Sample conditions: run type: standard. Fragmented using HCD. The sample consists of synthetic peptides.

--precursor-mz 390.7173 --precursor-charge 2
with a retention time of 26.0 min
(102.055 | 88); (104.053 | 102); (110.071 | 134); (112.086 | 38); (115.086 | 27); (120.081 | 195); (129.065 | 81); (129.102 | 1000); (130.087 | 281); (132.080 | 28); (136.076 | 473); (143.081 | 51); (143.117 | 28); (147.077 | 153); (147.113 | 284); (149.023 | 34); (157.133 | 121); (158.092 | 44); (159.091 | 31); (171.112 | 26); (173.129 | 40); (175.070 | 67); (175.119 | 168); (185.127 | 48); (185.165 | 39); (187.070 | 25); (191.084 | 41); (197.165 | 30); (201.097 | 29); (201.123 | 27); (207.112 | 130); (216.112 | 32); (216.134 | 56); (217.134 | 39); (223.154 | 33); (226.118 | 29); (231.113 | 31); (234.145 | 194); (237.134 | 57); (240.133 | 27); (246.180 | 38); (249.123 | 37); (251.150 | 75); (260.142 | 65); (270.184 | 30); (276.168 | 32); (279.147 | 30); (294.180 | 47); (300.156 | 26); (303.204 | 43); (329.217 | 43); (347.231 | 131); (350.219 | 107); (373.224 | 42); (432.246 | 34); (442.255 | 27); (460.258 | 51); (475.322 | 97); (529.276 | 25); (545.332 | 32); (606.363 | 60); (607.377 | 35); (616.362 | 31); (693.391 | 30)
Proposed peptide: SSMKLSK (very strong)
Chemical formula: C32H61N9O11S
Explained intensity: 47%
Bonds covered: 6 of 6
Neutral mass: 779.420 Da
Order not fixed by the main ion series: none
Marked peaks:
104.053	imm(M)
129.102	y1-H2O
130.087	y1-NH3
147.077	a2
147.113	y1
175.070	b2
216.134	y2-H2O
234.145	y2
329.217	y3-H2O
347.231	y3
373.224	int(MKL)
460.258	int(SMKL)
475.322	y4
529.276	b5-H2O
606.363	y5
693.391	y6